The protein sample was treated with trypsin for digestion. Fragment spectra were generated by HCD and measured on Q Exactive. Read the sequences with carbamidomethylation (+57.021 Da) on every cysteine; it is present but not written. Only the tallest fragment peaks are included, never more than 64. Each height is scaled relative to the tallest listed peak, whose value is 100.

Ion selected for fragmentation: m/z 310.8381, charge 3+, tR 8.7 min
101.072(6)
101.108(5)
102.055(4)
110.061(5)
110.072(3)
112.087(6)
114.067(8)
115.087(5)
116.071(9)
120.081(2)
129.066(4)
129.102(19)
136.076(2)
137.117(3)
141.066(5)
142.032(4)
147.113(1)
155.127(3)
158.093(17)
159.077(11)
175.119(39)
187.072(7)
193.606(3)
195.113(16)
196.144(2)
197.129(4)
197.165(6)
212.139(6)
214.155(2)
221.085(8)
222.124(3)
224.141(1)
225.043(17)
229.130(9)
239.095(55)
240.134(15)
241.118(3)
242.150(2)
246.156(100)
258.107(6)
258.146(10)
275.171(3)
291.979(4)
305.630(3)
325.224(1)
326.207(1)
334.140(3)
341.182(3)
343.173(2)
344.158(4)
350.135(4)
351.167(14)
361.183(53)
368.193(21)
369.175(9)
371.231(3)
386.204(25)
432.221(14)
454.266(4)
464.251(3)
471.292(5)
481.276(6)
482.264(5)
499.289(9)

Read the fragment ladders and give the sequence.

Precursor m/z 310.8381, charge 3+, neutral mass 929.492 Da.

y ladder, starting at 19.018 for water plus a proton, read from the C-terminus:
y1 175.119: +156.101 = R
y2 246.156: +71.037 = A
y3 361.183: +115.027 = D
y4 432.221: +71.038 = A
What remains between the final y ion and the whole peptide (MH+)? 498.28 = an unassigned stretch

b ions read from the N-terminal end; the starting point is a proton (1.007):
b2 258.146: +257.139 = possibly E + K, or R + T (order not shown)
b3 386.204: +128.058 = Q
b4 499.289: +113.085 = L/I

So far the sequence reads {257.139}QLADAR, with masses in place of the unread parts. Leu and Ile weigh the same, so both are written L.

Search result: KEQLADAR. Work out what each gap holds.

- KE: calculated 257.138, observed 257.139
The peptide's calculated mass is 929.493 Da.

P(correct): 99%
Annotation: {"immonium Q": 101.07, "a_1+": 101.11, "immonium E": 102.06, "immonium R-NH3": 112.09, "y_1-NH3+": 158.09, "internal AD-CO": 159.08, "y_1+": 175.12, "internal AD": 187.07, "b_3++": 193.61, "internal QL-CO": 214.16, "y_2-NH3+": 229.13, "b_2-H2O+": 240.13, "b_2-NH3+": 241.12, "internal QL": 242.15, "y_2+": 246.16, "internal EQ": 258.11, "b_2+": 258.15, "y_3-H2O+": 343.17, "y_3-NH3+": 344.16, "y_3+": 361.18, "b_3-H2O+": 368.19, "b_3-NH3+": 369.18, "b_3+": 386.20, "y_4+": 432.22, "a_4+": 471.29, "b_4-H2O+": 481.28, "b_4-NH3+": 482.26, "b_4+": 499.29}